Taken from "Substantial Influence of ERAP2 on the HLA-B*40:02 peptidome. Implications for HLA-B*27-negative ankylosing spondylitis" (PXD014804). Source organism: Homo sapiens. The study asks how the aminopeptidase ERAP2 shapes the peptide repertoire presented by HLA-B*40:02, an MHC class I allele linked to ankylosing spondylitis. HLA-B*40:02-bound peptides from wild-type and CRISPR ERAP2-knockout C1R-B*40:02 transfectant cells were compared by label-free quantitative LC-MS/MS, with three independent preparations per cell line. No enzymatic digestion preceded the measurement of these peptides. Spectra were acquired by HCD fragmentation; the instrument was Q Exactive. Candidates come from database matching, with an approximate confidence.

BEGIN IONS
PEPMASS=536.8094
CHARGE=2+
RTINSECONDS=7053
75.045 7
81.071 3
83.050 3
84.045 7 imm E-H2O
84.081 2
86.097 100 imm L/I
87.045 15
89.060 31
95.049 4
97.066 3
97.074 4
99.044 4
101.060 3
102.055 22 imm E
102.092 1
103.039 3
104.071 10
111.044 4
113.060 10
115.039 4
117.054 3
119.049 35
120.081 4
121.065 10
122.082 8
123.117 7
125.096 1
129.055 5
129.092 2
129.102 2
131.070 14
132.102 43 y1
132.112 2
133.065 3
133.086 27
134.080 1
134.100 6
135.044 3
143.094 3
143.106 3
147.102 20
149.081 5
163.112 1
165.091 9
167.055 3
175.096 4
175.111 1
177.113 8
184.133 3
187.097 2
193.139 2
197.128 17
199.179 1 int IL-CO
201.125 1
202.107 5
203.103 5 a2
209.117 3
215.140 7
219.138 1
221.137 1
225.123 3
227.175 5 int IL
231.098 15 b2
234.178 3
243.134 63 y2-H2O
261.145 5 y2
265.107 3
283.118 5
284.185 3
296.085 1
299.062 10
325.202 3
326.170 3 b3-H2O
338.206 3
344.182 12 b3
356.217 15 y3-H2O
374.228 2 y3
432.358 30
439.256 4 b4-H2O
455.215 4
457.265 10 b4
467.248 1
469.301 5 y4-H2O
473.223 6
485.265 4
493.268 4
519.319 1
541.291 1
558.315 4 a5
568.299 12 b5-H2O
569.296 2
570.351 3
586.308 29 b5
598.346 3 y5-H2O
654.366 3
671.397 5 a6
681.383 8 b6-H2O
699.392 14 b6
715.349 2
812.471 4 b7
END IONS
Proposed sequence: TEILEILEI, 0.99
Modifications: none; Matched intensity: 48%; Protein match: Conserved oligomeric Golgi complex subunit 8 (COG8, Q96MW5); Organism: Homo sapiens; Neutral mass: 1071.604 Da; Order not shown by the fragments: T1-E2